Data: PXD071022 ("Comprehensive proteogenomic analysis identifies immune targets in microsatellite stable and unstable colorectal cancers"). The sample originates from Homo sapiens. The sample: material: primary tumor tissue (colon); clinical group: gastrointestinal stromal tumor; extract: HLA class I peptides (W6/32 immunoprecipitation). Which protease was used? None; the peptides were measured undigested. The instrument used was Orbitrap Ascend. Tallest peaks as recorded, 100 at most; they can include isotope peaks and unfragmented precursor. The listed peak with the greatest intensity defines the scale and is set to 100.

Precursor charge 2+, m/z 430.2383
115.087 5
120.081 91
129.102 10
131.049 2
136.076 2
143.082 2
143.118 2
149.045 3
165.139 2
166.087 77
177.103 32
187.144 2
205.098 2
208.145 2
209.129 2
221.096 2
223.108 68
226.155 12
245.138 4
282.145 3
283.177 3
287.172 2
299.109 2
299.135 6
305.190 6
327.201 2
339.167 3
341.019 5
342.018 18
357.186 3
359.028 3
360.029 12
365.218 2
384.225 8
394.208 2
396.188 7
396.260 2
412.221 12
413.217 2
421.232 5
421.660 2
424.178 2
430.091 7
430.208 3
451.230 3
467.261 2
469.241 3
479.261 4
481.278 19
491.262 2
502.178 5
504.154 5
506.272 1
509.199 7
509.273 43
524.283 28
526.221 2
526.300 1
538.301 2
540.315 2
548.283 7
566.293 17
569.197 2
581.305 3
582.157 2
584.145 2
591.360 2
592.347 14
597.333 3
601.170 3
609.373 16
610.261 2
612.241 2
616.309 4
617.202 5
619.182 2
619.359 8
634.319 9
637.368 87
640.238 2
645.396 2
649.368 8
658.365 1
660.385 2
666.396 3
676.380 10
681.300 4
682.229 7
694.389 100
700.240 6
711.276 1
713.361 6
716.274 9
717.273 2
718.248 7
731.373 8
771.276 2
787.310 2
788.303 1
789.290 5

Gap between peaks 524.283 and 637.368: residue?
Difference 113.085, in line with leucine or isoleucine (L/I) (residue mass 113.084).

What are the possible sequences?
KPPSGGLGF (0.99)

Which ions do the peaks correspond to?
y1 = 166.09; y2 = 223.11; y7 = 634.32; y8 = 731.37; b2 = 226.16; b5 = 467.26; b6 = 524.28; b7 = 637.37; b8 = 694.39; y2-H2O = 205.10; y7-H2O = 616.31; y8-H2O = 713.36; b2-H2O = 208.15; b2-NH3 = 209.13; b6-H2O = 506.27; b7-H2O = 619.36; b8-H2O = 676.38; a7 = 609.37; a8 = 666.40; prec-H2O 2+ = 421.23; internal PPS = 282.15; internal PSGG = 299.14; internal PPSG = 339.17; internal PPSGG = 396.19; internal PSGGL = 412.22; internal PSGGLG = 469.24; internal PPSGGL = 509.27; imm. F = 120.08

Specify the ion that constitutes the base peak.
Ion b8 is the peak at m/z 694.389: the first 8 residues (KPPSGGLG), charge 1+.

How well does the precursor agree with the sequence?
The expected m/z is 430.2373, making the error +2.4 ppm.